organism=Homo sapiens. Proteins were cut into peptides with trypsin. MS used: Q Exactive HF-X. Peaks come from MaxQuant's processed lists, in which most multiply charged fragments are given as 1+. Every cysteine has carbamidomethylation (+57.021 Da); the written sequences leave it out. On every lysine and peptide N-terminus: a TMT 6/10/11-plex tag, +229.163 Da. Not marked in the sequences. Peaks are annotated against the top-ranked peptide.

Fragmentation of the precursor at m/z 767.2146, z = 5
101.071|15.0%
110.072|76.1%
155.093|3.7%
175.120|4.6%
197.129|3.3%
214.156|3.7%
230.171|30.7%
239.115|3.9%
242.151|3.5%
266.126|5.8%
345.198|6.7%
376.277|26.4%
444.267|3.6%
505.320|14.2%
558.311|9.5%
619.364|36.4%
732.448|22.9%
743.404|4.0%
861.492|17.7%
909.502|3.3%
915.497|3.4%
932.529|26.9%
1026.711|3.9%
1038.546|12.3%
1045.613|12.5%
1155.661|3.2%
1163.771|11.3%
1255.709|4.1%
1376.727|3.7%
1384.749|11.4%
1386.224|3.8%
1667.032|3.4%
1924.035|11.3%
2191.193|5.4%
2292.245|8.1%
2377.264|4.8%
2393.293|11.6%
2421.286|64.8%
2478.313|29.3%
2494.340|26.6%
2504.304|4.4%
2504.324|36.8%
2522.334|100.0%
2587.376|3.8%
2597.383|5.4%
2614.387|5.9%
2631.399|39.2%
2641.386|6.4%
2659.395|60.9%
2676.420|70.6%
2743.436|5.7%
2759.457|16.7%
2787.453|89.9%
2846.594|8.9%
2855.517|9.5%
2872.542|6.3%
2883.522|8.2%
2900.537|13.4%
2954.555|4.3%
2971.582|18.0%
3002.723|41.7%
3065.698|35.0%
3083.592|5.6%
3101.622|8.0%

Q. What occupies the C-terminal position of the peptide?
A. K (lysine).

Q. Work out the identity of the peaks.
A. 376.28 = y1 +K, 505.32 = y2 +E, 619.36 = y3 +N, 732.45 = y4 +L, 861.49 = y5 +E, 932.53 = y6 +A, 1045.61 = y7 +L, 345.20 = b1 +D, 444.27 = b2 +V, 558.31 = b3 +N, 1255.71 = b8, 1384.75 = b9 +E, 743.40 = b10²⁺ +T, 1924.04 = b14, 2191.19 = b17 +PAV, 2292.25 = b18 +T, 2421.29 = b19 +E, 2522.33 = b20 +T, 2659.40 = b21 +H, 2787.45 = b22 +Q, 2900.54 = b23 +L, 2971.58 = b24 +A, 915.50 = y6-NH3, 1155.66 = y8-H2O, 2504.32 = b20-H2O, 2641.39 = b21-H2O, 2883.52 = b23-NH3, 2954.56 = b24-NH3, 3083.59 = b25-NH3, 2393.29 = a19, 2494.34 = a20, 2631.40 = a21, 2759.46 = a22, 2872.54 = a23, 214.16 = internal QL-CO, 239.12 = internal TH, 242.15 = internal QL, 266.13 = internal HQ, 101.07 = imm. Q, 110.07 = imm. H, 230.17 = cleaved tag

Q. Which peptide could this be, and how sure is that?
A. DVNPGGKEETPGQRPAVTETHQLAELNEK (prob. 0.99)

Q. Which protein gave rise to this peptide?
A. Serine/arginine repetitive matrix protein 2 (SRRM2, Q9UQ35), residues 102 to 130.

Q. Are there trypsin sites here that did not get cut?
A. Uncut after K7; total 1.

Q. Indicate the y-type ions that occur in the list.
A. y1, y2, y3, y4, y5, y6 and y7.

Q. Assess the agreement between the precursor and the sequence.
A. The calculated m/z equals 767.2147; accordingly, the error equals -0.1 ppm.